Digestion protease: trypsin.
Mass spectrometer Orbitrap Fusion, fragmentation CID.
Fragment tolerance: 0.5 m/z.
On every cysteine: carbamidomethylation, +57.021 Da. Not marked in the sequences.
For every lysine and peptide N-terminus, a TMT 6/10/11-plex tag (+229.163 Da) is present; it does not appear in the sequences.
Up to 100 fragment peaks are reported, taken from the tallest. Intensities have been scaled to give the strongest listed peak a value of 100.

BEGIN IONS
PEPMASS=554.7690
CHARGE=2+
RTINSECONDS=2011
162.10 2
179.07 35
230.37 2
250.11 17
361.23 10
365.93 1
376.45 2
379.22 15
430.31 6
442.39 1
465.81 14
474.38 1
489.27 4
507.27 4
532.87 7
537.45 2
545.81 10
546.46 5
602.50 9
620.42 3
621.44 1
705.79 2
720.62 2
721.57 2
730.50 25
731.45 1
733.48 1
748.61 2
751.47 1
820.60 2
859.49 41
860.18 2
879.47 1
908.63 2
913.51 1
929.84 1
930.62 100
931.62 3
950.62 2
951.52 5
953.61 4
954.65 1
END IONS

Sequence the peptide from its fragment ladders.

Converting the precursor at m/z 554.7690 (2+) to neutral mass gives 1107.523 Da.

Starting from water plus a proton (19.018), the y series reads from the C-terminus:
y1 179.07: +160.05 = C(+57.02)
y2 250.11: +71.04 = A
y3 379.22: +129.11 = E
y4 507.27: +128.05 = Q
y5 620.42: +113.15 = L/I
y6 748.61: +128.19 = Q
How far from the last y ion to MH+? 359.92 = M with the terminal +229.16

b ions, from the N-terminus, starting at a proton (1.007):
b1 361.23: +360.22 = M with the terminal +229.16
b3 602.50: +241.27 = tentatively L/I + Q, order unknown
b4 730.50: +128.00 = Q
b5 859.49: +128.99 = E
b6 930.62: +71.13 = A
Delta mass, final b ion to full peptide (MH+ minus water): 159.90 = C(+57.02)

MQLQEAC is the matched peptide, and its calculated mass is 1107.526 Da. The masses do not tell L from I, so that choice is not read from the ladders.

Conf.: confident, 99%
Explained peaks: 162.10 [y1-NH3], 179.07 [y1], 250.11 [y2], 361.23 [b1], 379.22 [y3], 507.27 [y4], 545.81 [precursor-H2O 2+], 602.50 [b3], 620.42 [y5], 621.44 [y5 iso1], 730.50 [b4], 748.61 [y6], 859.49 [b5], 930.62 [b6], 931.62 [b6 iso1]